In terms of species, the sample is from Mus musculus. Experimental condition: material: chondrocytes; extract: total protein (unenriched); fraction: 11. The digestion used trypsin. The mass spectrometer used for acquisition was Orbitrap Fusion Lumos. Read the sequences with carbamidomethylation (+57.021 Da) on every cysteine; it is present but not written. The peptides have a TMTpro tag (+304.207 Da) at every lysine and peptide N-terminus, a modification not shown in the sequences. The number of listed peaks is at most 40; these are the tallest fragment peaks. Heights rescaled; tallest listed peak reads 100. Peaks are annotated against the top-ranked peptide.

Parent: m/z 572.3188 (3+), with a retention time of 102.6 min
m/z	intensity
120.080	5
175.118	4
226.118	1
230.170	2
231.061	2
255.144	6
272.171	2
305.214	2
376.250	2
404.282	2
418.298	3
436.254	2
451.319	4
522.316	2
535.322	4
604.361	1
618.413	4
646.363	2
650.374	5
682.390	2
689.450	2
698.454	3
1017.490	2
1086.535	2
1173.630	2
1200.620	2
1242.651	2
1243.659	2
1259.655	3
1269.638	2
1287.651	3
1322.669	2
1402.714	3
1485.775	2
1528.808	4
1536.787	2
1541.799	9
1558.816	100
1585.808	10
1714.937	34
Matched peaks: y1 +R = 175.118; y2 +P = 272.171; y6 = 698.454; b1 +A = 376.250; b7 = 1017.490; b9 +LI = 1243.659; y2-NH3 = 255.144; y12-NH3 = 1322.669; prec = 1714.937; imm F = 120.080; tag ion = 305.214
Ranking:
- ASGQAFELILSPR with a sodium ion in place of a proton (+21.982 Da); the site is not settled (weak)